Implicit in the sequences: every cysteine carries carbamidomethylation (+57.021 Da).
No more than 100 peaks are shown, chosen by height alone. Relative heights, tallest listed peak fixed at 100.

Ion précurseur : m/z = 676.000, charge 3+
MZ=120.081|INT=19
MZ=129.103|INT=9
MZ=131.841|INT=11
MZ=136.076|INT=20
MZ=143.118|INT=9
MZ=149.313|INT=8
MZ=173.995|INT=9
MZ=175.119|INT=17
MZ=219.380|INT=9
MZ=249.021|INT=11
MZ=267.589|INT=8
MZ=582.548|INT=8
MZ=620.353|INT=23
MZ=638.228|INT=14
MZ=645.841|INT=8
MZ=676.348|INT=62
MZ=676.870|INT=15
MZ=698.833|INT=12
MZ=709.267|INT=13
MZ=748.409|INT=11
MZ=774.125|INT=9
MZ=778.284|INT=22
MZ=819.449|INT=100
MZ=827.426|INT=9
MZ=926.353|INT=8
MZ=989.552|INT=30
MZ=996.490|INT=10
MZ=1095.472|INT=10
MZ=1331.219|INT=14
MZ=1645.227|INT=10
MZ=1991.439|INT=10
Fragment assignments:
175.12,y1 +R
620.35,y5
748.41,y6 +Q
819.45,y7 +A
989.55,y9 +GI
638.23,b6
709.27,b7 +A
778.28,b8-H2O
996.49,b12-H3PO4
120.08,imm F
Assignment: RAS[Phospho]DGAASLGAGIAQFNALR
P(correct): 0.90
Lower-ranked matches: none found
Modifications: phosphorylation on S3 | Molecular formula: C82H137N28O30P | Explained intensity: 49% | Cleavages seen: 7 of 19 | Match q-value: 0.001 | Precursor neutral mass: 2024.978 Da | Order taken from the database: R1-A6, S8-A11, G12-I13, F16-L19

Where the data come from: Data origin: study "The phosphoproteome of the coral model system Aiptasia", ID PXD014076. The sample analysed here came from Exaiptasia diaphana. Experimental condition: material: whole anemones; extract: TiO2 phosphopeptide enrichment after high pH fractionation. Protease used: trypsin. Peaks come from MaxQuant's processed lists, in which most multiply charged fragments are given as 1+.